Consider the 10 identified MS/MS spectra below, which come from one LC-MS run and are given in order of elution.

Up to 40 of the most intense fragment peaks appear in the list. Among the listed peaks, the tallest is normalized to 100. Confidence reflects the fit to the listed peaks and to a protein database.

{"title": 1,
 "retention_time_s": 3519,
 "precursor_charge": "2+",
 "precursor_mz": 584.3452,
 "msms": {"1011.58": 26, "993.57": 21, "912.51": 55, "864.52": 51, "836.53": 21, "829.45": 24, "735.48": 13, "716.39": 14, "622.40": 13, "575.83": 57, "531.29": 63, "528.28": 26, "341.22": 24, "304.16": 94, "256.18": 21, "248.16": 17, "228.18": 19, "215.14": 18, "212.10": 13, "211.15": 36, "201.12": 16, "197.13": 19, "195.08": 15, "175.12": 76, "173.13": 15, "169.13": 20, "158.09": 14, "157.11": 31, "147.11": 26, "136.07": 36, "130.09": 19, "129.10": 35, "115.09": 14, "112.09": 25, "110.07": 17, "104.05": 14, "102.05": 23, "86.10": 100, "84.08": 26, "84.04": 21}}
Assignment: RVPVLGLEER (firm)
Ions assigned:
  86.10 imm L/I
  304.16 y2
  175.12 y1
  575.83 p-NH3^2+
  912.51 y8
  864.52 b8
  157.11 y1-H2O
  1011.58 y9
  528.28 y4-H2O
  112.09 imm R-NH3
  102.05 imm E
  256.18 b2
  836.53 a8
  84.04 imm E-H2O
  993.57 b9
  169.13 int. VP-CO
  197.13 int. VP
  228.18 a2
  716.39 y6
  158.09 y1-NH3
  735.48 b7
  622.40 b6

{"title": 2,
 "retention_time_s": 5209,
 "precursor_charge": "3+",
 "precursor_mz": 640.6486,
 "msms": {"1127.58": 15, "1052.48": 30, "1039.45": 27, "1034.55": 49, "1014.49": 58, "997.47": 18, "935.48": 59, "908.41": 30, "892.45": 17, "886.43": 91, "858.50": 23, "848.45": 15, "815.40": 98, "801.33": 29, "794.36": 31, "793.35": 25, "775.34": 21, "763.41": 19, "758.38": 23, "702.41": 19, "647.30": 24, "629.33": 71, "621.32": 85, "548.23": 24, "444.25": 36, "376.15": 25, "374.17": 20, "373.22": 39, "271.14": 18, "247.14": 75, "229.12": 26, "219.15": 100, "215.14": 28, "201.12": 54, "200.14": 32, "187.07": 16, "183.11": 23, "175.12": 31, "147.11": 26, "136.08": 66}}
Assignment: EVYMGNVLQAGEGQAPTR (firm)
Ions assigned:
  815.40 y8
  886.43 y9
  629.33 y6
  136.08 imm Y
  1014.49 y10
  201.12 a2
  373.22 y3
  444.25 y4
  175.12 y1
  229.12 b2
  793.35 b7
  758.38 y7
  775.34 b7-H2O
  374.17 b3-H2O
  997.47 y10-NH3
  271.14 int. GNV
  187.07 int. GE
  1127.58 y11

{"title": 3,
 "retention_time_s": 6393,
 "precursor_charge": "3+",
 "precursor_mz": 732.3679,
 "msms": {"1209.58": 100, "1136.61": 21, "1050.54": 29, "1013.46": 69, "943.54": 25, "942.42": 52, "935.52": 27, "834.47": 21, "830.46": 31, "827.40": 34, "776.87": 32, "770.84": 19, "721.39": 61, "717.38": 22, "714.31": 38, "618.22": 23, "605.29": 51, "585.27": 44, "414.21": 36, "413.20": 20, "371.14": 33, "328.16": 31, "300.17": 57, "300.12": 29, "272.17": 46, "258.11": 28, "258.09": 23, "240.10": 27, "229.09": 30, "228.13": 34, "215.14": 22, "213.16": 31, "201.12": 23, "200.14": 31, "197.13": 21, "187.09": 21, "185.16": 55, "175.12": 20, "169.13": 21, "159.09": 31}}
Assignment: VLTESIPC[+57.0215]GSTDTIC[+57.0215]STIIK (good)
Ions assigned:
  721.39 y6
  185.16 a2
  272.17 y5-H2O^2+
  776.87 y14^2+
  213.16 b2
  1050.54 y9
  935.52 y8
  618.22 int. PC[+57.0215]GSTD
  834.47 y7

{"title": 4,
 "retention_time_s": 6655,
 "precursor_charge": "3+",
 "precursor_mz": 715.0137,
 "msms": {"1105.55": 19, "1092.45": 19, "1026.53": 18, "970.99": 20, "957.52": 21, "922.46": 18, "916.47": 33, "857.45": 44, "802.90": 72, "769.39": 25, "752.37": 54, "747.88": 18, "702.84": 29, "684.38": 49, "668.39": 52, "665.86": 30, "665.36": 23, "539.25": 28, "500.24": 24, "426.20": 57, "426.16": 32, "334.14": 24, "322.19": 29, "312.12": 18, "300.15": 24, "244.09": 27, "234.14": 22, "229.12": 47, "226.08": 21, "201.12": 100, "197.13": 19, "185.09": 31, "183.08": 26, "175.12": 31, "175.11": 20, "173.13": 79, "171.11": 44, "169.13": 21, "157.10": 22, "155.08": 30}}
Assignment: [-17.0265]-QAENLTVEYDRLLDEHSK (good)
Ions assigned:
  802.90 y13^2+
  752.37 y12^2+
  916.47 y15^2+
  426.16 b4
  155.08 a2
  702.84 y11^2+
  539.25 b5
  183.08 b2
  500.24 y4
  234.14 y2
  312.12 b3

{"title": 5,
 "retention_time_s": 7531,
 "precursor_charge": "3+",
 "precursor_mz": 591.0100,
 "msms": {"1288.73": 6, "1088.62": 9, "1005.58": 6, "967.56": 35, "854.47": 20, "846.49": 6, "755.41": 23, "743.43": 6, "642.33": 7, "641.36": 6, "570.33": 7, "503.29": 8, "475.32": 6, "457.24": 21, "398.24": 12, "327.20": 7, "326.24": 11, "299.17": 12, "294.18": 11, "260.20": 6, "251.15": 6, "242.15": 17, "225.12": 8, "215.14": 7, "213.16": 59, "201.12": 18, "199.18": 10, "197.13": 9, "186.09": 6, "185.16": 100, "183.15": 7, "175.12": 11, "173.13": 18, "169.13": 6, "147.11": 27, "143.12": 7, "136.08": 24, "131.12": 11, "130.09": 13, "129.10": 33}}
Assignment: LQLQTVELELESLKK (good)
Ions assigned:
  129.10 y1-H2O
  147.11 y1
  242.15 b2
  130.09 y1-NH3
  1088.62 y9
  225.12 b2-NH3
  846.49 y7
  1288.73 y11
  475.32 y4

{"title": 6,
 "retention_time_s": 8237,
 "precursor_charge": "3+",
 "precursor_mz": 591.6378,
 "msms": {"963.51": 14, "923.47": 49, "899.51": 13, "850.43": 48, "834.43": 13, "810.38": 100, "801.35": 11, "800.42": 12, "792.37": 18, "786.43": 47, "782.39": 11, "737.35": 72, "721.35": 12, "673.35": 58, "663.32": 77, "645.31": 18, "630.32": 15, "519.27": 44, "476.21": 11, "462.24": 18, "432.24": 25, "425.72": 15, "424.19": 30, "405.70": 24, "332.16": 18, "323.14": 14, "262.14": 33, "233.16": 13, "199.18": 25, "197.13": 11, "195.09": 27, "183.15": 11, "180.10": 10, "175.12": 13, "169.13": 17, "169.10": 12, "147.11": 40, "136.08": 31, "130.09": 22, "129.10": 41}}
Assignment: GHQTPAAFLIM[+15.9949]ASGLDK (firm)
Ions assigned:
  810.38 b8
  663.32 b7
  737.35 y7
  673.35 y7-CH4SO
  923.47 b9
  850.43 y8
  786.43 y8-CH4SO
  519.27 y5
  129.10 y1-H2O
  147.11 y1
  262.14 y2
  424.19 b4
  195.09 b2
  432.24 y4
  405.70 b8^2+
  130.09 y1-NH3
  792.37 b8-H2O
  645.31 b7-H2O
  462.24 b9^2+
  332.16 b7^2+
  425.72 y8^2+
  963.51 y9
  323.14 b3
  899.51 y9-CH4SO
  169.10 int. PA
  782.39 a8

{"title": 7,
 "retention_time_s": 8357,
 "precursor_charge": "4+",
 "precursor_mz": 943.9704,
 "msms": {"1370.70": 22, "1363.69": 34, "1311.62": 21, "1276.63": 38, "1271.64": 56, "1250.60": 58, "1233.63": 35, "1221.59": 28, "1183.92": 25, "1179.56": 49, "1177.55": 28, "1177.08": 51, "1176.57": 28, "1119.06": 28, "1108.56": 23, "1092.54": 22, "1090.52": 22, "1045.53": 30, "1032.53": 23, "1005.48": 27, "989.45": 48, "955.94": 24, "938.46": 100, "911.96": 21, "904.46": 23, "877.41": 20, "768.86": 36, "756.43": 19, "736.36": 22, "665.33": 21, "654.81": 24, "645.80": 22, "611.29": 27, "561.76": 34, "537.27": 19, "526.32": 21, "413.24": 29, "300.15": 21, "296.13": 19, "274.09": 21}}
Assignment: SHADSKPSGPSAVSLDFSLPGVEHVYGIPEHADTLR (good)
Ions assigned:
  938.46 y8
  1271.64 y11
  1177.08 y21^2+ isotope
  1276.63 y23^2+
  768.86 b16^2+
  561.76 b12^2+
  1045.53 y19^2+
  1176.57 y21^2+
  1119.06 y20^2+
  1221.59 b13
  611.29 b13^2+
  654.81 b14^2+
  1108.56 y10
  1090.52 b32^3+
  645.80 b14-H2O^2+
  1370.70 y12
  877.41 b18-NH3^2+
  296.13 b3

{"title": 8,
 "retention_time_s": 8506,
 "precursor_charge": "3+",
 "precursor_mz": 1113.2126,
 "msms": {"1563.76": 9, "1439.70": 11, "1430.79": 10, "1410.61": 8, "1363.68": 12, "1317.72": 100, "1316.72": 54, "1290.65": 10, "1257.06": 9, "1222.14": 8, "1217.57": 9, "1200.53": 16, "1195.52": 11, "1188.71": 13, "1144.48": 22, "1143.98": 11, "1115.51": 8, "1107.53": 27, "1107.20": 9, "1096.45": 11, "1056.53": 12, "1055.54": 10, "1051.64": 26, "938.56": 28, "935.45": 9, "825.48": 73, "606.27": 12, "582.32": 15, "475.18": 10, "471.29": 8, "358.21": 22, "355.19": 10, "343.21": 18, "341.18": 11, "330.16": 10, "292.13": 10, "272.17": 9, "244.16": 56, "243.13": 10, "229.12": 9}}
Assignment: C[+57.0215]QGGNNAGHTVVVDSVEYDFHLLPSGIINPK (good)
Ions assigned:
  825.48 y8
  244.16 y2
  938.56 y9
  1107.53 p-NH3^3+
  1051.64 y10
  358.21 y3
  1144.48 b21^2+ isotope
  1200.53 b22^2+
  582.32 int. PSGIIN
  1188.71 y11
  1143.98 b21^2+
  1195.52 b12
  1096.45 b11
  341.18 y3-NH3
  355.19 int. LPSG
  1257.06 b23^2+
  1107.20 p-H2O^3+
  229.12 int. VE
  471.29 y4

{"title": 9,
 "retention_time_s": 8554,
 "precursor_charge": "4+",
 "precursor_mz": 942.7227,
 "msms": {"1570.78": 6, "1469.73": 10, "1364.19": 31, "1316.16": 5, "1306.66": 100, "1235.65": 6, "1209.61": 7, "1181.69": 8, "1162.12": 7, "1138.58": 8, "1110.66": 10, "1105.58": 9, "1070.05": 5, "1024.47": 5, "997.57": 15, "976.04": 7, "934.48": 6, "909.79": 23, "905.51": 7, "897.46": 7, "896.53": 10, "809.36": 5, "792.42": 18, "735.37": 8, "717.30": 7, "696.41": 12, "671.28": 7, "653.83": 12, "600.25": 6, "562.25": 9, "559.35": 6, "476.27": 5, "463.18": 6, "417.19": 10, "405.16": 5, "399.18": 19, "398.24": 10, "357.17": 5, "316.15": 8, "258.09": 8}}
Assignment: ITGNNNAQEVPC[+57.0215]FLAGDDRASENIALTSLHTLGLR (good)
Ions assigned:
  1306.66 y24-H2O^2+
  1364.19 y25^2+
  909.79 y25^3+
  997.57 y9
  696.41 y6
  896.53 y8
  1110.66 y10
  1469.73 y27-NH3^2+
  1105.58 y21^2+
  258.09 int. PC[+57.0215]
  1181.69 y11
  1162.12 y22^2+
  559.35 y5
  1235.65 y23^2+
  1024.47 b10-NH3
  1070.05 y20^2+
  357.17 int. QEV
  405.16 int. PC[+57.0215]F

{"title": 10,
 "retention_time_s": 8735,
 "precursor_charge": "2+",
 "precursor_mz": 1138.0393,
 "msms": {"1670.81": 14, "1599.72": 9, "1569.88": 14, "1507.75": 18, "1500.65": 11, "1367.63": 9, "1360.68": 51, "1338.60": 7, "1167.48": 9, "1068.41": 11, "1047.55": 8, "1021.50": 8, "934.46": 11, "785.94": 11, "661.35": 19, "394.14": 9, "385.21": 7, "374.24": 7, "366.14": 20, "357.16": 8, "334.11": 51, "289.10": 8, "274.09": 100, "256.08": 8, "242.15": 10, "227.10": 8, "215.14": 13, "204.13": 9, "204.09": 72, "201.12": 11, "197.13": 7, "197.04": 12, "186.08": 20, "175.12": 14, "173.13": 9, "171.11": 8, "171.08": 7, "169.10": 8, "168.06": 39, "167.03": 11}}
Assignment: SGLDTMYFPLEENITNQFR (good)
Ions assigned:
  1360.68 y11
  1507.75 y12
  1670.81 y13
  175.12 y1
  1021.50 y8

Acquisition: Taxon: Sparus aurata. Proteolysis: trypsin. The instrument in this experiment was Q Exactive.